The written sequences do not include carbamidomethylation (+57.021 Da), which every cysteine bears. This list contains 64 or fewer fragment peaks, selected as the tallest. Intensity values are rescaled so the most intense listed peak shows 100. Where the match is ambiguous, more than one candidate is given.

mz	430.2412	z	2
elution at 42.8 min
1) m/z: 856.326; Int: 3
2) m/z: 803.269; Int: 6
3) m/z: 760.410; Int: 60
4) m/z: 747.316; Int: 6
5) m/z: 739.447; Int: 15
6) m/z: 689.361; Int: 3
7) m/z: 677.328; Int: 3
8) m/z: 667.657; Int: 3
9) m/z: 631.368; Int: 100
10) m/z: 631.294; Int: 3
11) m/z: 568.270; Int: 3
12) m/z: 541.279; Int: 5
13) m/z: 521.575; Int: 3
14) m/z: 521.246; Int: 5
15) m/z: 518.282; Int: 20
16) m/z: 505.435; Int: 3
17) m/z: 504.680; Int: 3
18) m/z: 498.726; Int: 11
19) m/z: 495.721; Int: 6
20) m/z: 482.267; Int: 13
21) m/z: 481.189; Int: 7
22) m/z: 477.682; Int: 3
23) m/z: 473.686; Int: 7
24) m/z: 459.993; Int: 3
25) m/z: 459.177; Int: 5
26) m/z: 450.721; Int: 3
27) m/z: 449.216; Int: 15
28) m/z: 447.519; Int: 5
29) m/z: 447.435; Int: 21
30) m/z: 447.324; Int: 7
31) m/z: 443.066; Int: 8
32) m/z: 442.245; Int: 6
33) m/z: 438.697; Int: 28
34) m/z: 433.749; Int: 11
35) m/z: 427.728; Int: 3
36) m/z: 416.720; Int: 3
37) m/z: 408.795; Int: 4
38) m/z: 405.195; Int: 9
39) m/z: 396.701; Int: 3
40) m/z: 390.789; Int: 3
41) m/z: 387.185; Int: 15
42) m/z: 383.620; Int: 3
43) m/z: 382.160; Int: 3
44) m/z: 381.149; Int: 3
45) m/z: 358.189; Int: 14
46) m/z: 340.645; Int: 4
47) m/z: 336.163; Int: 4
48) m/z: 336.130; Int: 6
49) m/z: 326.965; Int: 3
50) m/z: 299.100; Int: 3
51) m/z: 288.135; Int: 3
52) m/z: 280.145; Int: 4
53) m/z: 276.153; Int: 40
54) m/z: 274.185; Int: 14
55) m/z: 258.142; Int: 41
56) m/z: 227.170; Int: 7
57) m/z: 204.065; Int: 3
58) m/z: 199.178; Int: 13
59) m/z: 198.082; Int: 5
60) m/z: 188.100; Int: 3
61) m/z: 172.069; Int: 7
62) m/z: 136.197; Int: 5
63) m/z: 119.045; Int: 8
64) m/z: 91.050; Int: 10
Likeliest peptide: VELLEEK (almost certain)
Calculated monoisotopic mass: 858.4698 Da; Error: -2.3 ppm; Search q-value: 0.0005; Order not shown by the fragments: E6-K7
Peak identities: 258.142 is y2-H2O | 276.153 is y2 | 387.185 is y3-H2O | 405.195 is y3 | 518.282 is y4 | 631.368 is y5 | 760.410 is y6

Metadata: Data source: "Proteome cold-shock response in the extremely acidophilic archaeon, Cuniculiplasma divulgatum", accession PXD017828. Sample: Cuniculiplasma divulgatum. Recorded for this sample: strain: S5 (JCM 30642T); material: cells; medium: modified DSMZ medium 88. The peptides come from proteins digested with trypsin.